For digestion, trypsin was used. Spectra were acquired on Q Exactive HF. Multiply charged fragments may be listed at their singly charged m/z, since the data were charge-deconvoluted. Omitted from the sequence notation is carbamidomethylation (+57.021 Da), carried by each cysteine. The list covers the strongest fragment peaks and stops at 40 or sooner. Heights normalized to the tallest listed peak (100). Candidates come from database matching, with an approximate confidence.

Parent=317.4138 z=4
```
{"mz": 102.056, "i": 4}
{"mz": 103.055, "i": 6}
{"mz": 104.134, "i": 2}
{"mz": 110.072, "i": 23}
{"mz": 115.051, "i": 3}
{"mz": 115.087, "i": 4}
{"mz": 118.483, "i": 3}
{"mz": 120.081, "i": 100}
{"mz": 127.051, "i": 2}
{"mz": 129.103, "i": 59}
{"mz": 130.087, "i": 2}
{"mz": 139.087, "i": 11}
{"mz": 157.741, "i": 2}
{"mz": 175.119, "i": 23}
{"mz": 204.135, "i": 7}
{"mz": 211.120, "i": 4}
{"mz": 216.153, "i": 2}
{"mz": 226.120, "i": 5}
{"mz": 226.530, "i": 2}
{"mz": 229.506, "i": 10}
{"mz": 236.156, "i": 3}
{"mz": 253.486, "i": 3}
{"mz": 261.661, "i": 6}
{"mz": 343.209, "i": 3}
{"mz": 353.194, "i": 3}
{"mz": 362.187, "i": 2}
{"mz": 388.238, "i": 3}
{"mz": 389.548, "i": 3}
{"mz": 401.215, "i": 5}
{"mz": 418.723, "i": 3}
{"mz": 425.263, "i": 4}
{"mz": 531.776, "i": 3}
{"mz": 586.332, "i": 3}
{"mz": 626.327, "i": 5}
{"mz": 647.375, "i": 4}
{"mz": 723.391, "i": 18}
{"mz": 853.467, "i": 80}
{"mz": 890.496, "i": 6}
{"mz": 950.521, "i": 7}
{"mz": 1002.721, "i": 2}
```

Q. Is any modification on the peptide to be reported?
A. No, none to report.

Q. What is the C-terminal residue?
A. Lysine, written K.

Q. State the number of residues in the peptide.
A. It contains 12 residues.

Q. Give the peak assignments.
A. 204.135 [y2 +GK]; 216.153 [y4++ +VK]; 647.375 [y6 +SE]; 388.238 [y7++ +K]; 890.496 [y8 +D]; 531.776 [y10++ +GD]; 129.103 [y1-H2O]; 130.087 [y1-NH3]; 102.056 [imm(E)]; 120.081 [imm(F)]

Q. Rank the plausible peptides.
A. FGGDDKSEVKGK
Estimated probability: 99%

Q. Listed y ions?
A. y2, y4, y6, y7, y8 and y10.

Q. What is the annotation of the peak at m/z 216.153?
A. m/z 216.153 is labelled y4++, which refers to the last 4 residues (VKGK), charge 2+.

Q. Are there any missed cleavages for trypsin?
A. Yes; the enzyme missed 2, after K6 and K10.

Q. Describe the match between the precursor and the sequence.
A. That is an error of +0.7 ppm, since the calculated m/z is 317.4136.